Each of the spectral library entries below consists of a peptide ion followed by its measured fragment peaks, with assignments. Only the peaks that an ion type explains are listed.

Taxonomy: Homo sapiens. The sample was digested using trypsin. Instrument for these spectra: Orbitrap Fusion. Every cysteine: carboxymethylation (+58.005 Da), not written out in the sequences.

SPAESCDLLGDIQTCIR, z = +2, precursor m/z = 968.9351
1. 157.0967: 229 a2
2. 169.0973: 83 internal PA
3. 175.1185: 97 y1
4. 185.0918: 235 b2
5. 238.1189: 86 b3-H2O
6. 256.1293: 262 b3
7. 298.1407: 143 internal PAE
8. 367.1642: 77 b4-H2O
9. 385.1728: 295 b4
10. 472.2063: 83 b5
11. 661.2184: 90 internal PAESCD
12. 678.3260: 183 y5
13. 748.2460: 159 b7
14. 791.4115: 361 y6
15. 861.3253: 124 b8
16. 906.4385: 209 y7
17. 963.4606: 999 y8
18. 1076.5442: 524 y9
19. 1189.6301: 139 y10
20. 1552.7051: 157 y13
Estimated confidence: 99%